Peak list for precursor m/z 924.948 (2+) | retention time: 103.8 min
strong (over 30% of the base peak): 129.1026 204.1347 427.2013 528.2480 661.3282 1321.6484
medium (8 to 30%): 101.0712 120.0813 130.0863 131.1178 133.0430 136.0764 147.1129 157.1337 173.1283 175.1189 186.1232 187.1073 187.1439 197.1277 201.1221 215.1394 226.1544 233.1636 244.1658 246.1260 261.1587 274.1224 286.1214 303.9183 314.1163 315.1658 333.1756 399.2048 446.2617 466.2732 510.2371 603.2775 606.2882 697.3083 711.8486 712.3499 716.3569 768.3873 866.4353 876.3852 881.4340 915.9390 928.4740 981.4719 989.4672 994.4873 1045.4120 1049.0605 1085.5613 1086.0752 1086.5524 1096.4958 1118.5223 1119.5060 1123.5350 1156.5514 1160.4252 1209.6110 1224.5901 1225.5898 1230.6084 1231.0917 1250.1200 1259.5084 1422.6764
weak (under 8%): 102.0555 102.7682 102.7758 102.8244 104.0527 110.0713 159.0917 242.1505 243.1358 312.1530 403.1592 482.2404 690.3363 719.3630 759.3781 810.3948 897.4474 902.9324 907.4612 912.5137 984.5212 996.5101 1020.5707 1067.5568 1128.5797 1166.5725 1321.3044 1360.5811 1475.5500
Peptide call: C(+39.99)GILTPKDDFLC(+57.02)LEGK - 0.70
Observed mass: 1847.881 Da
Marked peaks:
m/z 102.0555: immonium E
m/z 120.0813: immonium F
m/z 129.1026: y1-H2O
m/z 130.0863: y1-NH3
m/z 133.0430: immonium C(cam)
m/z 147.1129: y1
m/z 186.1232: y2-H2O
m/z 187.1073: y2-NH3
m/z 187.1439: LT-CO internal
m/z 197.1277: LT-H2O internal
m/z 204.1347: y2
m/z 215.1394: LT internal
m/z 226.1544: PK internal
m/z 233.1636: FL-CO internal
m/z 243.1358: LE internal
m/z 246.1260: LC(+57.02)-CO internal
m/z 261.1587: FL internal
m/z 274.1224: LC(+57.02) internal
m/z 286.1214: a3
m/z 314.1163: b3
m/z 315.1658: y3-H2O
m/z 333.1756: y3
m/z 399.2048: a4
m/z 427.2013: b4
m/z 446.2617: y4
m/z 482.2404: y8-H2O^2
m/z 510.2371: b5-H2O
m/z 528.2480: b5
m/z 603.2775: PKDDF internal
m/z 606.2882: y5
m/z 661.3282: y11^2
m/z 711.8486: y12^2
m/z 712.3499: y12^2 13C
m/z 716.3569: PKDDFL internal
m/z 719.3630: y6
m/z 759.3781: y13-H2O^2
m/z 768.3873: y13^2
m/z 866.4353: y7
m/z 915.9390: prec-H2O^2
m/z 981.4719: y8
m/z 1096.4958: y9
m/z 1224.5901: y10
m/z 1225.5898: b11-H2O
m/z 1321.6484: y11
m/z 1422.6764: y12

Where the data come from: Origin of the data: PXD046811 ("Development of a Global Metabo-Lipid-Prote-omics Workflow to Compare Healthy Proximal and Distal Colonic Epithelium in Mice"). Sample: Mus musculus. The sample: genotype: wild type; health: healthy. Proteolysis was carried out with trypsin. The measurements used Q Exactive HF-X as the mass spectrometer and HCD for fragmentation.